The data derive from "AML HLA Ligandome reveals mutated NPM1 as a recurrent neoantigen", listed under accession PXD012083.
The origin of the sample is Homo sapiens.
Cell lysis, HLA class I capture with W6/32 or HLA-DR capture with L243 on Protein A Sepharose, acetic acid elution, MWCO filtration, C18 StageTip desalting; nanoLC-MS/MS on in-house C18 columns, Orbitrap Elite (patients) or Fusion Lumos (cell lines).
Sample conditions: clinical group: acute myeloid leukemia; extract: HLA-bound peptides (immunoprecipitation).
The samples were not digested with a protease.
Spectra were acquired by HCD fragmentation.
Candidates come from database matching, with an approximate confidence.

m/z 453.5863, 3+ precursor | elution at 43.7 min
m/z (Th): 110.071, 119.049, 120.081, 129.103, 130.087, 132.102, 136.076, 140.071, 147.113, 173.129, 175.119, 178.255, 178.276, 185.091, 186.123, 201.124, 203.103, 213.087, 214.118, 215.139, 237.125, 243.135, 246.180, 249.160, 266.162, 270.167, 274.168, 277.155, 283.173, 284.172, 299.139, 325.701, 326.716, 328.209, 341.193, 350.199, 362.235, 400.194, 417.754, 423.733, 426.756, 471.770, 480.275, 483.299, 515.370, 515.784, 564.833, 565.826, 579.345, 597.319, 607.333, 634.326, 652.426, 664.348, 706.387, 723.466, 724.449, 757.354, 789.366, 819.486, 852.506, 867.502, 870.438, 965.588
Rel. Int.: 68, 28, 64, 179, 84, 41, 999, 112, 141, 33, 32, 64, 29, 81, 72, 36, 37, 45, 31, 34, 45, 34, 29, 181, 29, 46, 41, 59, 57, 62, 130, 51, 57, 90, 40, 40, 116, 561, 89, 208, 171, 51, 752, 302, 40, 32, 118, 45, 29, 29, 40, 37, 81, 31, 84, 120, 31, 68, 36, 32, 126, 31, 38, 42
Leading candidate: ETYLEAHRIVK 99%
Calculated mass: 1357.7354 Da
Error: +1.2 ppm
Bond coverage: 8 of 10
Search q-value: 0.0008
Organism: Homo sapiens
Measured neutral mass: 1357.737 Da
Assigned peaks: 110.071 Imm-H, 129.103 y1-H2O+, 130.087 y1-NH3+, 136.076 Imm-Y, 147.113 y1+, 203.103 a2+, 213.087 b2-H2O+, 215.139 internal-LE-CO, 243.135 internal-LE, 246.180 y2+, 249.160 internal-YL-CO, 277.155 internal-YL, 326.716 y5++, 362.235 y6++, 417.754 y7-H2O++, 426.756 y7++, 483.299 y8++, 515.370 y4+, 564.833 y9++, 652.426 y5+, 723.466 y6+, 852.506 y7+, 965.588 y8+